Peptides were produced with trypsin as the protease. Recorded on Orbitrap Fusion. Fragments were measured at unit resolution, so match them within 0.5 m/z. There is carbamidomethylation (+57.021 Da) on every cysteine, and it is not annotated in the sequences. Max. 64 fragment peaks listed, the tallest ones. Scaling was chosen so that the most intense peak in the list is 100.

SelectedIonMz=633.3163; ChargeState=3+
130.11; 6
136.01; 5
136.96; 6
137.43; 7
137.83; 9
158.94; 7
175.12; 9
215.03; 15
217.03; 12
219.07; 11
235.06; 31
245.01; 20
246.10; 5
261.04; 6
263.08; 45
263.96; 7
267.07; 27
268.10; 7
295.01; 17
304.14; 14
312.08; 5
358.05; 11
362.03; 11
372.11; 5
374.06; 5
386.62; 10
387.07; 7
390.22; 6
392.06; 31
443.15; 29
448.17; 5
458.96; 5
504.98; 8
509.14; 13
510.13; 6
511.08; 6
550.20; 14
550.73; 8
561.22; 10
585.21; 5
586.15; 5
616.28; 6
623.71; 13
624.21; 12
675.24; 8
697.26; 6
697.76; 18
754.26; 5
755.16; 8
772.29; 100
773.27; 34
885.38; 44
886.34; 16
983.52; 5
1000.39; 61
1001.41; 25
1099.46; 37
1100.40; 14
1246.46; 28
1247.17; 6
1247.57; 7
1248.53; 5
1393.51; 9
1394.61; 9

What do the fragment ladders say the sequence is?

Given a precursor m/z of 633.3163 and a charge of 3+, the neutral mass equals 1896.927 Da.

y series, reading in from the C-terminus, initial value water plus a proton (19.018):
y1 175.12: +156.10 = R
y2 304.14: +129.02 = E
y4 561.22: +257.08 = a gap, perhaps A + W, or C(+57.02) + P, or E + K/Q, or R + T
y5 675.24: +114.02 = N
y6 772.29: +97.05 = P
y7 885.38: +113.09 = L/I
y8 1000.39: +115.01 = D
y9 1099.46: +99.07 = V
y10 1246.46: +147.00 = F
y11 1393.51: +147.05 = F
Step from the final y ion to the whole peptide (MH+): 504.42 = a gap that this step does not resolve

b series, read from the N-terminus, starting from a proton (1.007):
b2 263.08: +262.07 = a gap, perhaps D + F, or D + M(+15.99), or M + M, or V + Y
b3 392.06: +128.98 = E

The complement of y 1393.51 lies 113.37 from b 392.06: L/I

Sequence with mass gaps: <262.07>ELFFVDLPN<257.08>ER. Each L may be isoleucine.

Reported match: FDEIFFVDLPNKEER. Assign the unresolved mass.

262.07 Da is FD, whose residues add up to 262.095.
257.08 Da is KE, whose residues add up to 257.138.
Peptide mass: 1896.926 Da (calculated).

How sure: 0.99
What each peak is: 175.12 (y1), 304.14 (y2), 217.03 (y3²⁺), 561.22 (y4), 675.24 (y5), 772.29 (y6), 386.62 (y6²⁺), 885.38 (y7), 443.15 (y7²⁺), 1000.39 (y8), 1099.46 (y9), 550.20 (y9²⁺), 1246.46 (y10), 623.71 (y10²⁺), 1393.51 (y11), 697.76 (y11²⁺), 263.08 (b2), 392.06 (b3), 754.26 (y6-H2O), 245.01 (b2-H2O), 374.06 (b3-H2O), 235.06 (a2), 773.27 (y6+i), 886.34 (y7+i), 1001.41 (y8+i), 1100.40 (y9+i), 1394.61 (y11+i)